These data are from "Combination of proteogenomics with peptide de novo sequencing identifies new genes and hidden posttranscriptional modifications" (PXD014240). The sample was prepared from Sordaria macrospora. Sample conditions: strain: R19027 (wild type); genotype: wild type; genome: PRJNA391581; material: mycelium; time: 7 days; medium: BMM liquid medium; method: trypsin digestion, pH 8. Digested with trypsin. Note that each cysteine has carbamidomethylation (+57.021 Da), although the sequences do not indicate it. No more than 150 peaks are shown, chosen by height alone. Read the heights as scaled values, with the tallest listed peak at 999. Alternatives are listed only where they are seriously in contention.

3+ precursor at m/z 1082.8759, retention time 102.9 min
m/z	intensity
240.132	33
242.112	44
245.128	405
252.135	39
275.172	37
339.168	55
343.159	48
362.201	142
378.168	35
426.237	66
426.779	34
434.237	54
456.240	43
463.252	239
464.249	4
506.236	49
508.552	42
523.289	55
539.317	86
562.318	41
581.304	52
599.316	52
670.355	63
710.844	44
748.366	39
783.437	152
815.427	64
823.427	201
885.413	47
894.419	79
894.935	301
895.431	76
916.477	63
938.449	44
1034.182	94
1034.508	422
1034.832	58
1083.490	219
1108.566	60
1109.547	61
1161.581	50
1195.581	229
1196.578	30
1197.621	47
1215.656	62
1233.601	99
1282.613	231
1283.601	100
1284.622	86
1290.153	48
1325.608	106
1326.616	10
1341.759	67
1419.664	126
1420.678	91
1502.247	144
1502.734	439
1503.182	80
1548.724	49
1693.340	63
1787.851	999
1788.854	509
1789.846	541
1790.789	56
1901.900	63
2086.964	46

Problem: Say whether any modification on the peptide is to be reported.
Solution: Modifications to report: none.

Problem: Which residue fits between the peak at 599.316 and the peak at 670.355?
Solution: The gap comes to 71.039. The residue that fits is alanine (A), residue mass 71.037.

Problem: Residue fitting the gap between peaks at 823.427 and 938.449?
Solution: It works out to 115.022, which fits aspartate (D) (residue mass 115.027).

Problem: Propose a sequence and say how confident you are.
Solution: FPPGSIALFETWIPAAEHSSGLDNFVTSGAK (0.99)

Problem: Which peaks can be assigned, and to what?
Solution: y18 1787.85, y18 M+2 1789.85, y18 M+1 1788.85, y10-NH3 1034.51, b2 245.13, y5 463.25, y13 1282.61, y12 1195.58, y8 823.43, b8 783.44, y4 362.20, y14 1419.66, y14 M+1 1420.68, internal PGSIAL 539.32, y18 2+ 894.42, b7 670.36, y11 1108.57, internal PPGSIA 523.29, b6 599.32, b6-H2O 581.30, y15 1548.72, internal PAAEH 506.24, internal LDN 343.16, y18-H2O 2+ 885.41, y9 938.45, internal PGS 242.11, y6 562.32, internal PPG 252.14, y3 275.17, internal PAA 240.13, y12 M+1 1196.58

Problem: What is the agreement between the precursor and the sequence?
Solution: Expected m/z 1082.8751; deviation +0.8 ppm.

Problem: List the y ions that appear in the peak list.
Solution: y3, y4, y5, y6, y8, y9, y11, y12, y13, y14, y15 and y18.

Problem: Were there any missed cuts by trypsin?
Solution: There are none.

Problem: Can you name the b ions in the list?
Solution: b2, b6, b7 and b8.